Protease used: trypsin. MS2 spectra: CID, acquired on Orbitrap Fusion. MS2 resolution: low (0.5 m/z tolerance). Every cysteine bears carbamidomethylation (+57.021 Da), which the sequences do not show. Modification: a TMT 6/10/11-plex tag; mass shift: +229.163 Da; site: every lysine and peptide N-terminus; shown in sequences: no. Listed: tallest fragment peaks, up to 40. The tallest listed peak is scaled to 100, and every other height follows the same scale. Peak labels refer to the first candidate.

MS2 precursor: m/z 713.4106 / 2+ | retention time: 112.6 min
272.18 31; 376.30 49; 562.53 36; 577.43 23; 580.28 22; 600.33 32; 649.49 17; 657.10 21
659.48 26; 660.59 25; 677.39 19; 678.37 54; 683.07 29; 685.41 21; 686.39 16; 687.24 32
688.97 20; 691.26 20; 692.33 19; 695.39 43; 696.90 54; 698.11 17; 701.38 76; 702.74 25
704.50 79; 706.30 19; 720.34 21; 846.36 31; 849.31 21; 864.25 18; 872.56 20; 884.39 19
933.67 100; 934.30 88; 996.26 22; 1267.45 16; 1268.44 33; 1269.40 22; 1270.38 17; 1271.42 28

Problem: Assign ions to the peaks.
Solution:
376.30,y1 +K
562.53,y2 +W
720.34,y4 +SA
849.31,y5 +E
577.43,b3 +SLF
706.30,b4 +E
864.25,b6 +SA
846.36,b6-H2O
704.50,parent-H2O^2+

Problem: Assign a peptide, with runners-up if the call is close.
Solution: {"SLFESAWK": "99%"}

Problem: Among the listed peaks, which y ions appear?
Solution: y1, y2, y4 and y5.